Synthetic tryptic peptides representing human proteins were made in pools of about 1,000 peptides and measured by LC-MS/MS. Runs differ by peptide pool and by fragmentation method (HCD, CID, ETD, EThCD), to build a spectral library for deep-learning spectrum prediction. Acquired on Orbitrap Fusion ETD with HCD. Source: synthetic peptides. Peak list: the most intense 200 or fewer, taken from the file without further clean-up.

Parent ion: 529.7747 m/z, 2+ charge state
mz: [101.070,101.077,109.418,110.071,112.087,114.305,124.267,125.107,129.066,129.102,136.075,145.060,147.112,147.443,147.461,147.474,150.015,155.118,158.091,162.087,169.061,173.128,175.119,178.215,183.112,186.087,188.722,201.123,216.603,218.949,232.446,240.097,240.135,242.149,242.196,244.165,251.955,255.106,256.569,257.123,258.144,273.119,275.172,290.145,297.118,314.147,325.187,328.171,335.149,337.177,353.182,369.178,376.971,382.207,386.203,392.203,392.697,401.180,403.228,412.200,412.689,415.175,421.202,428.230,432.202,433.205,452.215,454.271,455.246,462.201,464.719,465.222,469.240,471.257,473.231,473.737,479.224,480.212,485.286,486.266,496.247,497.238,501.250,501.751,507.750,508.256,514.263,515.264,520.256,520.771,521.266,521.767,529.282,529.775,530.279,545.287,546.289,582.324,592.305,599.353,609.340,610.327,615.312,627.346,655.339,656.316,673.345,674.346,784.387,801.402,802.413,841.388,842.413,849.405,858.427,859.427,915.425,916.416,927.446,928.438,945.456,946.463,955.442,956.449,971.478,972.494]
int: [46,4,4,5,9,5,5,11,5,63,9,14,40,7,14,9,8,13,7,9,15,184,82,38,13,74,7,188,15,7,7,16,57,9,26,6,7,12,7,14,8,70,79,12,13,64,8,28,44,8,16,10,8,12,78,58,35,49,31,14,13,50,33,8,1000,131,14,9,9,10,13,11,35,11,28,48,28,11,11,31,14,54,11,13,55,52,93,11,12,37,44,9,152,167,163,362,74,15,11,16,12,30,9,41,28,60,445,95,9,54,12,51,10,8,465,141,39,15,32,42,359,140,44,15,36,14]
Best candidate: LSGQQLPC[Carbamidomethyl]R [almost certain]
Mods: carbamidomethylation on C8 | Formula: C43H75N15O14S | Theoretical neutral mass: 1057.5339 Da | Precursor mass error: +0.9 ppm | Cleavages seen: 8 of 8 | Measured neutral mass: 1057.535 Da
Peaks accounted for: 101.070 [immonium Q] | 112.087 [immonium R-NH3] | 145.060 [int(SG)] | 158.091 [y1-NH3] | 173.128 [a2] | 175.119 [y1] | 183.112 [b2-H2O] | 186.087 [int(GQ)] | 201.123 [b2] | 240.135 [b3-H2O] | 242.149 [int(QL)] | 255.106 [int(SGQ-H2O)] | 257.123 [int(QQ)] | 258.144 [b3] | 273.119 [int(SGQ)] | 314.147 [int(GQQ)] | 335.149 [y2] | 337.177 [y5 2+] | 369.178 [b4-NH3] | 386.203 [b4] | 401.180 [int(SGQQ)] | 415.175 [y3-NH3] | 421.202 [y7-NH3 2+] | 432.202 [y3] | 433.205 [y3 iso1] | 464.719 [y8-NH3 2+] | 465.222 [y8-NH3 2+ iso1] | 473.231 [y8 2+] | 486.266 [a5] | 496.247 [b5-H2O] | 497.238 [b5-NH3] | 514.263 [b5] | 515.264 [b5 iso1] | 520.771 [precursor-H2O 2+] | 521.266 [precursor-NH3 2+] | 521.767 [precursor-NH3 2+ iso1] | 529.775 [precursor 2+] | 530.279 [precursor 2+ iso1] | 545.287 [y4] | 546.289 [y4 iso1] | 599.353 [a6] | 609.340 [b6-H2O] | 627.346 [b6] | 656.316 [y5-NH3] | 673.345 [y5] | 674.346 [y5 iso1] | 801.402 [y6] | 802.413 [y6 iso1] | 858.427 [y7] | 859.427 [y7 iso1] | 927.446 [y8-H2O] | 928.438 [y8-NH3] | 945.456 [y8] | 946.463 [y8 iso1]